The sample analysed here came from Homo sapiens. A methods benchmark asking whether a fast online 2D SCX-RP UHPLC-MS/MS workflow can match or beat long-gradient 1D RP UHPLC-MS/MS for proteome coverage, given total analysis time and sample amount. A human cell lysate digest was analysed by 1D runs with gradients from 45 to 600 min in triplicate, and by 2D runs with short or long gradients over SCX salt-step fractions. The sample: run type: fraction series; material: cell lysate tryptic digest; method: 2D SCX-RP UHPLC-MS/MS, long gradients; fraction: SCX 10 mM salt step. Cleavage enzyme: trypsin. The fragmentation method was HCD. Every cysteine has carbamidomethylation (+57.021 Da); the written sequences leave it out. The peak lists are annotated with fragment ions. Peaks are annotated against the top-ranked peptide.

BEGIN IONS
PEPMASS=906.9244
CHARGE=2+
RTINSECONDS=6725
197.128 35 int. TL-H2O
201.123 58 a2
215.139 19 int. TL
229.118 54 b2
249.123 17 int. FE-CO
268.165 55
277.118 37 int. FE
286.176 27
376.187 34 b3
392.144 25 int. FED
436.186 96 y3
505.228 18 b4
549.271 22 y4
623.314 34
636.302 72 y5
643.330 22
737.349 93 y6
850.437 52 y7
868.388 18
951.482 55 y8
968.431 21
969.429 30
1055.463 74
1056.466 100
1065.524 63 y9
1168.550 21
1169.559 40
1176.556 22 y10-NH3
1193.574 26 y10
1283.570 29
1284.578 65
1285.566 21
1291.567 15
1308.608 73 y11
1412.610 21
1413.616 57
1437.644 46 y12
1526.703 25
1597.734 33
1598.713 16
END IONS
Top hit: N[+0.9840]LFEDQNTLTSICEK
Estimated confidence: near certain, 99%
Also possible: none in contention
Modifications: deamidation on N1
Formula: C76H121N19O30S
Error: +5.2 ppm
Explained intensity: 56%
Bonds covered: 11 of 14
Species: Homo sapiens
Observed mass: 1811.834 Da
Stretches of unproven order: N1-L2, C13-K15